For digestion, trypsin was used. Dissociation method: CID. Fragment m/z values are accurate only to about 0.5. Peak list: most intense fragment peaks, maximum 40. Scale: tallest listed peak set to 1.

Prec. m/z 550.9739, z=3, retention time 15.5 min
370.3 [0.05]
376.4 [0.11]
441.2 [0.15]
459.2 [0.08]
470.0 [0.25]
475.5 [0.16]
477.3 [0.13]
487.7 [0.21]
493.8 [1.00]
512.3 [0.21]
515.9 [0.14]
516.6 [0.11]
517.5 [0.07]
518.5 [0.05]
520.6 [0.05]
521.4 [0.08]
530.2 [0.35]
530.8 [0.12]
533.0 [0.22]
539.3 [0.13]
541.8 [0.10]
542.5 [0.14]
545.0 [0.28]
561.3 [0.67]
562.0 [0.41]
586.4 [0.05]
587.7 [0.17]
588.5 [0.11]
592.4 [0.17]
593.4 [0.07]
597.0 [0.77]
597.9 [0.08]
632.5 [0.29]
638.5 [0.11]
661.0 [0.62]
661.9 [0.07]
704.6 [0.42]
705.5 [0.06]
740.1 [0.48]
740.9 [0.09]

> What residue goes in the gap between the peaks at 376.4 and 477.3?
The gap equals 100.9 and corresponds to threonine (T), which has a residue mass of 101.0.

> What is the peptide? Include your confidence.
TAASGAAGDK[+229.1629]DTK[+229.1629] - 0.99

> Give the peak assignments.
{"376.4": "y1", "477.3": "y2", "592.4": "y3", "475.5": "y4²⁺", "533.0": "y5²⁺", "561.3": "y6²⁺", "597.0": "y7²⁺", "632.5": "y8²⁺", "661.0": "y9²⁺", "704.6": "y10²⁺", "740.1": "y11²⁺", "493.8": "y11³⁺", "459.2": "b6", "638.5": "b12²⁺", "370.3": "b5-H2O", "521.4": "b10-H2O²⁺", "441.2": "y9³⁺ or b6-H2O", "530.2": "b7 or b10²⁺", "593.4": "y3+i"}

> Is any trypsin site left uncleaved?
1 found, after K10.

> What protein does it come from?
Cytoskeleton-associated protein 5 (CKAP5, Q14008), residues 521 to 533.

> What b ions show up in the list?
b6 and b12.

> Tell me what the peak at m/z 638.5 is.
The ion b12²⁺ accounts for m/z 638.5: the first 12 residues (TAASGAAGDKDT), charge 2+.